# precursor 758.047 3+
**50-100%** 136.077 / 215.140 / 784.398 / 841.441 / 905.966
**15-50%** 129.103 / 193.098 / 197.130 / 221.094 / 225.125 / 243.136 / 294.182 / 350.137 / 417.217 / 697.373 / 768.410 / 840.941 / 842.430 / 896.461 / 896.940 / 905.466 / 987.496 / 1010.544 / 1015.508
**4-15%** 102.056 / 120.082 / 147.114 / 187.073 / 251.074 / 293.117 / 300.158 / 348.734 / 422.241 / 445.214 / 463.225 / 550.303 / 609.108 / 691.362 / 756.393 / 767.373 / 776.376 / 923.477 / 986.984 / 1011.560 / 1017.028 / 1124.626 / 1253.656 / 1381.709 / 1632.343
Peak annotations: a1 102.056; imm. F 120.082; y1-H2O 129.103; imm. Y 136.077; y1 147.114; int(GE) 187.073; int(GY-CO) 193.098; a2 215.140; int(GY) 221.094; b2-H2O 225.125; b2 243.136; int(YE) 293.117; y2 294.182; b3 300.158; int(GYE) 350.137; y3 422.241; b4-H2O 445.214; b4 463.225; y4 550.303; y11(2+) 691.362; y5 697.373; y6 768.410; y13(2+) 784.398; y14(2+) 840.941; y14(2+)+i 841.441; y15-H2O(2+) 896.461; y15-NH3(2+) 896.940; y15(2+) 905.466; y15(2+)+i 905.966; y16(2+) 986.984; y8 1010.544; y17(2+) 1015.508; y11 1381.709
Assignment: ELGYELGEEELNKAFQQFK
Reliability: 99%
Formula: C103H154N24O34
Share of listed intensity explained: 83%
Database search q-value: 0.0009
Measured neutral mass: 2271.119 Da
Order not shown by the fragments: E1-L2, G7-E8, E9-L11, N12-K13

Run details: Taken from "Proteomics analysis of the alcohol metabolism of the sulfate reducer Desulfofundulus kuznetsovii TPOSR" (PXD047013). Sample species: Desulfofundulus sp. TPOSR. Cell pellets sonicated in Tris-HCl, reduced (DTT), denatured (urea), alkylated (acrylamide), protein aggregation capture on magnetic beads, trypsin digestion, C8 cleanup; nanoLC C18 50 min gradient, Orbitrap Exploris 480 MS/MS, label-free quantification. The sample: strain: TPOSR (DSM 110707); genome: GCF_011393055.1; material: cells; treatment: methanol (20 mM) as electron donor; time: mid-exponential phase. The proteins underwent trypsin digestion. The measurements used Orbitrap Exploris 480 as the mass spectrometer and HCD for fragmentation.